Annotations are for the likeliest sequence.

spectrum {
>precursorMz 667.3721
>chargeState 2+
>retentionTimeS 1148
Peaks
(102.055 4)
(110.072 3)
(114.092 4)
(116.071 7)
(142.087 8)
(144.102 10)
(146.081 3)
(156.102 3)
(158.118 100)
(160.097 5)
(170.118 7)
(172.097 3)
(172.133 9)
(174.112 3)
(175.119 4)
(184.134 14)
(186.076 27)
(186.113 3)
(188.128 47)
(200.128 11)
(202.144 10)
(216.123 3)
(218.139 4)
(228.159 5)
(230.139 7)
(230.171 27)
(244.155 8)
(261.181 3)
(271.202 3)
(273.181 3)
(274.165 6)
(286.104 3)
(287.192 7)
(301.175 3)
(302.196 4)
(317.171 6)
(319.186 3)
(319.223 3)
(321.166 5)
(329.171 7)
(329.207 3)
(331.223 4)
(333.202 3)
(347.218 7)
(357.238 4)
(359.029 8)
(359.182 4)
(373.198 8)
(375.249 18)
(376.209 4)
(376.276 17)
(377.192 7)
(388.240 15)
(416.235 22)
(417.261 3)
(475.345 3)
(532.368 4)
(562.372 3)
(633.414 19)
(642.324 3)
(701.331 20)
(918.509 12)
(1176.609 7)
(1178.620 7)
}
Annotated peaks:
mz,ion
376.276,y1
475.345,y2
532.368,y3
633.414,y4
918.509,y7
287.192,b1
416.235,b2
701.331,b5
388.240,a2
286.104,int P(+15.99)GD
102.055,E immonium
230.171,tag ion
Sequences that fit: {"(+229.16)-GEP(+15.99)GDTGVK(+229.16)": 0.70}

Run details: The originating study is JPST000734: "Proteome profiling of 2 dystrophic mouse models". Taxon: Mus musculus. The sample: strain: C57BL/6 background; material: tibialis anterior muscle; health: mixed: healthy and Duchenne muscular dystrophy models; multiplexed genotypes: wild type, mdx, mdx52 (3 mice each); fraction: IEF fraction 42. Enzyme used for proteolysis: trypsin. Tandem mass spectra were obtained on Q Exactive by means of HCD fragmentation.